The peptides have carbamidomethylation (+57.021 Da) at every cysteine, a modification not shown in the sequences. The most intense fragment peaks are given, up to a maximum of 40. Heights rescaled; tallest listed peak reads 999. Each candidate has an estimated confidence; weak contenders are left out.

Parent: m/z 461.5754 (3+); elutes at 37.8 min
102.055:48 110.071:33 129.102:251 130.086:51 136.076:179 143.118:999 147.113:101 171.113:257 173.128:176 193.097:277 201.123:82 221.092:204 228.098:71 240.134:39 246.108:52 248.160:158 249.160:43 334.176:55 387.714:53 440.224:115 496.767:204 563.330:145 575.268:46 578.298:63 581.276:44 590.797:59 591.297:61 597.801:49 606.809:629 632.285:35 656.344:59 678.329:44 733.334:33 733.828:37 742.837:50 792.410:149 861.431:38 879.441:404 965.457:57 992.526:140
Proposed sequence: AVGYLSGKTEETK 99%
Modified residues: none
Formula: C60H99N15O22
Calculated monoisotopic mass: 1381.7089 Da
Precursor error: -3.3 ppm
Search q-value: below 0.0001
Precursor neutral mass: 1381.704 Da
What each peak is:
- 143.118: a(2)+
- 606.809: y(11)++
- 879.441: y(8)+
- 193.097: int(GY-CO)
- 171.113: b(2)+
- 129.102: y(1)-H2O+
- 221.092: int(GY)
- 496.767: y(9)++
- 136.076: imm(Y)
- 173.128: int(LS-CO)
- 248.160: y(2)+
- 792.410: y(7)+
- 992.526: y(9)+
- 440.224: y(8)++
- 147.113: y(1)+
- 201.123: int(LS)
- 578.298: y(10)++
- 656.344: y(12)++
- 334.176: int(GYL)
- 130.086: y(1)-NH3+
- 597.801: y(11)-H2O++
- 102.055: imm(E)
- 861.431: y(8)-H2O+

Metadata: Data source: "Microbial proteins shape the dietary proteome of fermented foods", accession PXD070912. Sample details: material: tempeh; extract: SDS lysate, S-Trap tryptic peptides. Proteins were cut into peptides with trypsin. Spectra were acquired by HCD fragmentation; the instrument was Orbitrap Exploris 480.